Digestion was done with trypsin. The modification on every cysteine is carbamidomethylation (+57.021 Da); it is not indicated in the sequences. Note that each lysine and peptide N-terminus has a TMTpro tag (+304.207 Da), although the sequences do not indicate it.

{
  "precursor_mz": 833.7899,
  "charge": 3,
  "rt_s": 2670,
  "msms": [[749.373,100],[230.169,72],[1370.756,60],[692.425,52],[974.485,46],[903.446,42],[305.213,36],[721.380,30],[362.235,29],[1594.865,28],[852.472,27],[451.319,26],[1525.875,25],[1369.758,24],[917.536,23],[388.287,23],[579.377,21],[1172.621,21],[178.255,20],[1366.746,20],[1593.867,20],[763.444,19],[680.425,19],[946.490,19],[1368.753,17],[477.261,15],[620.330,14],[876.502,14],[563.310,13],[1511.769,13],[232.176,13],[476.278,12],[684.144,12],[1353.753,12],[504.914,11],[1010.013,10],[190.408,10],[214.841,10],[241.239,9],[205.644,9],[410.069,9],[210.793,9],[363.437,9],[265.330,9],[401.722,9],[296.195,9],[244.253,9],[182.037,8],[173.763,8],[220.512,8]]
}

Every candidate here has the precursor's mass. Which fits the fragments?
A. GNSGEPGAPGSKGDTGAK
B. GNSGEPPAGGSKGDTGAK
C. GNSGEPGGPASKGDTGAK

The answer is A, GNSGEPGAPGSKGDTGAK.

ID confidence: 99%
Ion assignments:
whole tag: 305.213
b1: 362.235
y1: 451.319
b2: 476.278
b3: 563.310
y3: 579.377
b4: 620.330
y4: 680.425
a5: 721.380
b5: 749.373
y10(2+): 763.444
y6: 852.472
b7: 903.446
a8: 946.490
b8: 974.485
y10: 1525.875